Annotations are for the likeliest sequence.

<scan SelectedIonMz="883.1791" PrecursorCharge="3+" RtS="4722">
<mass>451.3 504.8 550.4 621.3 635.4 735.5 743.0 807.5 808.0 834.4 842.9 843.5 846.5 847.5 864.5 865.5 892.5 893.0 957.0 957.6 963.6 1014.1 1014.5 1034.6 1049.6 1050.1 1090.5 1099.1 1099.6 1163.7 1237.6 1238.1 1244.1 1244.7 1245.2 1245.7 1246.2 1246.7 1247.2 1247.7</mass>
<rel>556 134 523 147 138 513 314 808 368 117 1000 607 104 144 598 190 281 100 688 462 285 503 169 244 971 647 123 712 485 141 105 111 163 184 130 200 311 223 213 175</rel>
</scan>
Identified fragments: [(451.3, "y1"), (504.8, "b4^2"), (550.4, "y2"), (621.3, "y3"), (635.4, "b6^2"), (735.5, "y4"), (743.0, "b9^2"), (807.5, "b10^2"), (842.9, "b11^2"), (846.5, "y5-H2O"), (847.5, "y5-NH3"), (864.5, "y5"), (865.5, "y5 iso1"), (892.5, "b12^2"), (957.0, "b13^2"), (963.6, "y6"), (1014.1, "b14^2"), (1034.6, "y7"), (1049.6, "b15^2"), (1099.1, "b16^2"), (1163.7, "y8")]
Peptide: (tmtpro)-K(tmtpro)SALFNSGAEAVENAVK(tmtpro)
Conf.: 0.99
Also possible: n/a
Elemental formula: C99[13C]21H198N24[15N]6O35
Mass error: -0.3 ppm
Intensity explained: 65%
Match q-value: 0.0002
Observed mass: 2646.515 Da

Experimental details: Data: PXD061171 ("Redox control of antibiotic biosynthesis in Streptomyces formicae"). Organism(s): Streptomyces formicae. Sample conditions: material: whole-cell biomass; medium: SFM agar; time: 5 days growth. Proteins were subjected to digestion with trypsin. Which instrument and fragmentation? Orbitrap Eclipse and CID. The fragment scans are low resolution (about ±0.5 m/z).